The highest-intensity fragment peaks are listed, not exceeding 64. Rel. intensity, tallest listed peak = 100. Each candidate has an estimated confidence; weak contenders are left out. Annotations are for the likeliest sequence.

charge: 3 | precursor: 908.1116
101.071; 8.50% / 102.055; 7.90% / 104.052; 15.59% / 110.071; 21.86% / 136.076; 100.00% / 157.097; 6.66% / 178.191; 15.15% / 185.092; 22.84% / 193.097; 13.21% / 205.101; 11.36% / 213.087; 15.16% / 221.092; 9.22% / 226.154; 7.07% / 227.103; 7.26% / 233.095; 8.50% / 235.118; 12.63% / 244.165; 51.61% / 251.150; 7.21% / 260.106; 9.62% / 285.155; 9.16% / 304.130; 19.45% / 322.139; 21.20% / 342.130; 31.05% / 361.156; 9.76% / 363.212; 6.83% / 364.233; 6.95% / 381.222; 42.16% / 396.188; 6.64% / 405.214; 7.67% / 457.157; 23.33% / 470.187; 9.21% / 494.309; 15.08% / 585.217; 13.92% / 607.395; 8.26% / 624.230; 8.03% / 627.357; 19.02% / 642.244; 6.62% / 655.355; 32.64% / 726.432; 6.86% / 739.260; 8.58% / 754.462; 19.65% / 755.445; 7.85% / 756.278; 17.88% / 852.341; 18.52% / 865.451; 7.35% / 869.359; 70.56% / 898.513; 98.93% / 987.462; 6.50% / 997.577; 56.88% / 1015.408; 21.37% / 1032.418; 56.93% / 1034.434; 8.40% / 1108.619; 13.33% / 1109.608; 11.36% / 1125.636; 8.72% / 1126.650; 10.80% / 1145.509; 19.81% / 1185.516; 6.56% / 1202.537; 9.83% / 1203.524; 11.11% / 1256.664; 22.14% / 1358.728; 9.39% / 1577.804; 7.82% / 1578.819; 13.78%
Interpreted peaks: immonium Q 101.071; immonium E 102.055; immonium M 104.052; immonium H 110.071; immonium Y 136.076; internal-VG 157.097; a(2) 185.092; internal-GY-CO 193.097; internal-TM-CO 205.101; b(2) 213.087; internal-GY 221.092; y(2)-H2O 226.154; internal-PE 227.103; internal-TM 233.095; internal-HP 235.118; y(2) 244.165; internal-LH 251.150; internal-MQ 260.106; internal-GNL 285.155; internal-GYT-H2O 304.130; internal-GYT 322.139; b(3) 342.130; internal-TMQ 361.156; y(3)-H2O 363.212; internal-ILH 364.233; y(3) 381.222; internal-GSFI 405.214; b(4) 457.157; internal-PEDQ 470.187; y(4) 494.309; b(5) 585.217; y(5) 607.395; b(6)-H2O 624.230; b(6) 642.244; b(7)-NH3 739.260; y(6) 754.462; b(7) 756.278; b(8)-NH3 852.341; b(8) 869.359; y(8) 898.513; y(9) 997.577; b(9)-NH3 1015.408; b(9) 1032.418; y(10)-NH3 1108.619; y(10) 1125.636; b(10) 1145.509; b(11)-NH3 1185.516; b(11) 1202.537; y(11) 1256.664; y(14) 1577.804; y(14) 13C 1578.819
Match: DPEDQGNLYIGYTMQVGSFILHPK
Conf.: fair
Close rivals: PDEDQGNLYIGYTMQVGSFILHPK (speculative)
The peaks leave doubt about the order of one residue pair.
Precursor neutral mass: 2721.313 Da

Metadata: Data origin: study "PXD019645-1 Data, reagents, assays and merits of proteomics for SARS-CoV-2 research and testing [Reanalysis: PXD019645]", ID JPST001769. The digesting enzyme was trypsin. The instrument was Orbitrap Fusion Lumos.